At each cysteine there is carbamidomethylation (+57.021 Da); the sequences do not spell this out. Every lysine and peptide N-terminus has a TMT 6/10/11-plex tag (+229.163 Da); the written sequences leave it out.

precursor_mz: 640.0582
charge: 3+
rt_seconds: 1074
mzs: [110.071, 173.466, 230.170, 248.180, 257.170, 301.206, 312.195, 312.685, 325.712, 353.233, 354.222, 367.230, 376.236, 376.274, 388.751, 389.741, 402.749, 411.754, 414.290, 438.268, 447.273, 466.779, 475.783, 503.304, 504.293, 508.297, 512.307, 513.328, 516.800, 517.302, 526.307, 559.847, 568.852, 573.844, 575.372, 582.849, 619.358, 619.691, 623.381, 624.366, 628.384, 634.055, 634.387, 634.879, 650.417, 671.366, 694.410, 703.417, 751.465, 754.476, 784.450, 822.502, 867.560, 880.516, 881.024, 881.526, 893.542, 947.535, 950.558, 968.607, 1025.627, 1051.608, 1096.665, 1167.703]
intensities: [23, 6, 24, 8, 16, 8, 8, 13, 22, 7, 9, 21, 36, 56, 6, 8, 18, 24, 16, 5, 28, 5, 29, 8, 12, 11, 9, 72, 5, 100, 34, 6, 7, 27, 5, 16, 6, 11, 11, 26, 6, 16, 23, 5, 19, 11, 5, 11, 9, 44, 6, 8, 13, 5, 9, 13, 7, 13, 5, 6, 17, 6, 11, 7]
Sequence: AIVHTAAGTLLQHK
Confidence in the match: 99%
Runners-up: none in contention
Modified residues: only the fixed ones
Precursor error: -2.0 ppm
Bond coverage: 11 of 13
Protein match: Acetoacetate-CoA ligase-like protein (CTHT_0026510, G0S6K2)
Residues whose order the peaks leave open: V3-H4, L11-Q12
Marked peaks: 376.274 -> y1; 513.328 -> y2; 257.170 -> y2^2; 754.476 -> y4; 867.560 -> y5; 968.607 -> y6; 1025.627 -> y7; 1096.665 -> y8; 1167.703 -> y9; 634.879 -> y10^2; 301.206 -> b1; 414.290 -> b2; 650.417 -> b4; 325.712 -> b4^2; 751.465 -> b5; 376.236 -> b5^2; 822.502 -> b6; 411.754 -> b6^2; 893.542 -> b7; 447.273 -> b7^2; 950.558 -> b8; 475.783 -> b8^2; 1051.608 -> b9; 526.307 -> b9^2; 582.849 -> b10^2; 703.417 -> b12^2; 623.381 -> y3-H2O; 624.366 -> y3-NH3; 312.685 -> y3-NH3^2; 367.230 -> b5-H2O^2; 402.749 -> b6-H2O^2; 438.268 -> b7-H2O^2; 466.779 -> b8-H2O^2; 517.302 -> b9-H2O^2; 573.844 -> b10-H2O^2; 694.410 -> b12-H2O^2; 634.055 -> prec-H2O^3; 634.387 -> prec-NH3^3; 110.071 -> Imm-H; 230.170 -> intact tag

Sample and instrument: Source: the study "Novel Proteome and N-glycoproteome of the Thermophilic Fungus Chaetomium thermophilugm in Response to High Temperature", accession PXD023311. The specimen is from Thermochaetoides thermophila. Conditions of this sample: strain: CGMCC 3.17990; material: mycelium; medium: CCM medium; time: 3 days growth; temperature: 30, 50 and 55 °C mixed in one TMT set; fraction: 17. The protein sample was treated with trypsin for digestion. Acquisition: HCD on Q Exactive Plus.